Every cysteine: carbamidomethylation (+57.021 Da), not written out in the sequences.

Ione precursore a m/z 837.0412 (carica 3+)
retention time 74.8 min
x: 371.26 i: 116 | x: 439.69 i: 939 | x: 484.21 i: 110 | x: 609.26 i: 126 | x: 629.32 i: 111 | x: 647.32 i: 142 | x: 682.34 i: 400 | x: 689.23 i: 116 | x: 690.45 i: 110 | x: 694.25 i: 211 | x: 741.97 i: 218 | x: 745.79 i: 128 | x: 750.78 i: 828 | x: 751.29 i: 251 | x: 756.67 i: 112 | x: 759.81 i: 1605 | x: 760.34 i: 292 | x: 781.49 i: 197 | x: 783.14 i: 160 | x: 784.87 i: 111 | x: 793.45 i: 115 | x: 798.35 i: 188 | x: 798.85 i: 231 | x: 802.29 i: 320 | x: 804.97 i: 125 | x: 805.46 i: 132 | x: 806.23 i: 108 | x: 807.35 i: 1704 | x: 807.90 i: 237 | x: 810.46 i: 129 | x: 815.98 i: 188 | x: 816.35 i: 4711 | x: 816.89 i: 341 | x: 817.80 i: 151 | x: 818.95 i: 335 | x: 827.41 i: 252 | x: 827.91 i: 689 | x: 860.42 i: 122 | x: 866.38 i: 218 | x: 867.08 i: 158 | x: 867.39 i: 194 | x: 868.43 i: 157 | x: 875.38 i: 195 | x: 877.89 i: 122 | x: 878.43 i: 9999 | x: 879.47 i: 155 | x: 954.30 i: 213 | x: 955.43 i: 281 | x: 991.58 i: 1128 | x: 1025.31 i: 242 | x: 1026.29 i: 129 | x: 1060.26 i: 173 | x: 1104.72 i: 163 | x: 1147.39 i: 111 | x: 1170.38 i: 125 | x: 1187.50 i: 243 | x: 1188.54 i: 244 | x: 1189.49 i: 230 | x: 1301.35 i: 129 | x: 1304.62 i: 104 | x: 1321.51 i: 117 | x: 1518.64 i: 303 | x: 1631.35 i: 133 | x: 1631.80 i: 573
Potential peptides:
#1 DTNNDEADGKDETLIPVDYQEK, 99%
Formula: C104H161N27O45; Calculated mass: 2508.1140 Da; Precursor mass error: -4.9 ppm; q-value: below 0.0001; Observed mass: 2508.102 Da; Residues the ladder does not order: T2-A7, D8-L14, P16-V17, D18-K22
Interpreted peaks: 682.34 -> y5; 878.43 -> y7; 439.69 -> y7²⁺; 991.58 -> y8; 798.85 -> y21³⁺; 760.34 -> b7; 1518.64 -> b14; 759.81 -> b14²⁺; 1631.80 -> b15; 816.35 -> b15²⁺; 866.38 -> y15-H2O²⁺; 694.25 -> b13-H2O²⁺; 750.78 -> b14-H2O²⁺; 807.35 -> b15-H2O²⁺; 879.47 -> y7+i

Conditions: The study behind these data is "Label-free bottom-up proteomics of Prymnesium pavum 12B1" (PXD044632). The sample is from Prymnesium parvum. Experimental condition: strain: 12B1; material: lyophilized cell pellet; extract: tryptic peptides (urea/SDS lysate). The proteins had been digested by trypsin. For these measurements the instrument was Orbitrap Fusion and fragmentation was done by CID. Expect fragment mass errors of up to 0.5 m/z.